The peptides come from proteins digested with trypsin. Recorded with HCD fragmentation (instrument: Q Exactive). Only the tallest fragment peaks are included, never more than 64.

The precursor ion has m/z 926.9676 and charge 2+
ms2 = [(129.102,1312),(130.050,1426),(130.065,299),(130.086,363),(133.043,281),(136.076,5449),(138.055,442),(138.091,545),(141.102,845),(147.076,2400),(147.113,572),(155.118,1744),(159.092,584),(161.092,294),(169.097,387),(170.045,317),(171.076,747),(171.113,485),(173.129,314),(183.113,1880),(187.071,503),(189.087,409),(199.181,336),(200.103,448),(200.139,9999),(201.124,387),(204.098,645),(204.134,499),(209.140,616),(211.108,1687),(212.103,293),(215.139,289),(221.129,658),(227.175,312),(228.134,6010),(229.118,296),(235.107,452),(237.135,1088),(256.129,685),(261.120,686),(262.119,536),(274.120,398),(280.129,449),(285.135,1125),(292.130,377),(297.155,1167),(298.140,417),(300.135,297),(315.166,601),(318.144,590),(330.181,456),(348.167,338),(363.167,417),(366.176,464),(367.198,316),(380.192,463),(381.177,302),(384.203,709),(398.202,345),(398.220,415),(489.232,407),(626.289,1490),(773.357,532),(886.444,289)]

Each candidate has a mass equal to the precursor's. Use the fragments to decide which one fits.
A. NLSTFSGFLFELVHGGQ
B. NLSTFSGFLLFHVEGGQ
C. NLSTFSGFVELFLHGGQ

B fits best. Looking at matched b and y ions, we get 6 for A, 9 for B and 5 for C.

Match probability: 99%
Labelled peaks: y1-NH3 at 130.050, y1 at 147.076, int(ST-CO) at 161.092, int(ST-H2O) at 171.076, int(LS-CO) at 173.129, int(LS-H2O) at 183.113, y2-NH3 at 187.071, int(ST) at 189.087, int(LL-CO) at 199.181, a2 at 200.139, int(LS) at 201.124, y2 at 204.098, int(HV-CO) at 209.140, b2-NH3 at 211.108, int(LL) at 227.175, b2 at 228.134, int(VE) at 229.118, int(FS) at 235.107, int(HV) at 237.135, y3 at 261.120, int(FSG-H2O) at 274.120, int(FH) at 285.135, int(FSG) at 292.130, b3-H2O at 297.155, b3-NH3 at 298.140, b3 at 315.166, int(HVE-H2O) at 348.167, int(HVE) at 366.176, int(FHV) at 384.203, b4-H2O at 398.202, int(LFH) at 398.220, y5 at 489.232, y6 at 626.289, y7 at 773.357, y8 at 886.444